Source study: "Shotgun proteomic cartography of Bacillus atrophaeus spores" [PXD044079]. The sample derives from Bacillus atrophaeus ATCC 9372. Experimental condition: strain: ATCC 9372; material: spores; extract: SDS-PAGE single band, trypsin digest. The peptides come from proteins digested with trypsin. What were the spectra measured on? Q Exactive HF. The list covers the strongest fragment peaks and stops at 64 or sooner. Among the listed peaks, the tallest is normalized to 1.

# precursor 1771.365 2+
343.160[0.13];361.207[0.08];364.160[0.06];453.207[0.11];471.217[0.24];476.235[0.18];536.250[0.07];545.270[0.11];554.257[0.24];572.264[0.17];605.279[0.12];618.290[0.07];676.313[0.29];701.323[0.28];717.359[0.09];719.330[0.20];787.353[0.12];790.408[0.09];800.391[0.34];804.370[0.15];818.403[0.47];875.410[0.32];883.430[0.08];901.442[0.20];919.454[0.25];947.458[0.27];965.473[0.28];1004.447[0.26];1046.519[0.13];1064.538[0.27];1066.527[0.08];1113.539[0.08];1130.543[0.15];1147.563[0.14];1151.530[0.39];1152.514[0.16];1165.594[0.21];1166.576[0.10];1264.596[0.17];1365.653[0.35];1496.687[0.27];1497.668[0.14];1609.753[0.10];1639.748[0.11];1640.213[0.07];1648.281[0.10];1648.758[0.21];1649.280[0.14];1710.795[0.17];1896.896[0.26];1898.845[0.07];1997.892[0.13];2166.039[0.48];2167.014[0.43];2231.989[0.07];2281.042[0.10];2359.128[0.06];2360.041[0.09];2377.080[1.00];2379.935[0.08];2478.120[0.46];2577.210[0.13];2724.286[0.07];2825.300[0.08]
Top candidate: FVPSASGATFVTPNPATGETLMTLFEAQAEDVDK (almost certain)
Modified residues: none; Theoretical neutral mass: 3540.6970 Da; Intensity explained: 64%; Cleavages seen: 21 of 33; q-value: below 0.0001; Measured neutral mass: 3540.715 Da
Fragment assignments: 343.160 (int(PSAS)); 361.207 (y3); 471.217 (int(PSASGA)); 476.235 (y4); 605.279 (y5); 676.313 (y6); 717.359 (b8); 787.353 (y7-NH3); 790.408 (a9); 800.391 (b9-H2O); 804.370 (y7); 818.403 (b9); 875.410 (y8); 947.458 (b10-H2O); 965.473 (b10); 1004.447 (y9); 1046.519 (b11-H2O); 1064.538 (b11); 1147.563 (b12-H2O); 1151.530 (y10); 1165.594 (b12); 1264.596 (y11); 1365.653 (y12); 1496.687 (y13); 1609.753 (y14); 1639.748 (y32-NH3++); 1648.281 (y32++); 1710.795 (y15); 1896.896 (y17); 2166.039 (y20); 2359.128 (y22-H2O); 2377.080 (y22); 2577.210 (y24); 2724.286 (y25); 2825.300 (y26)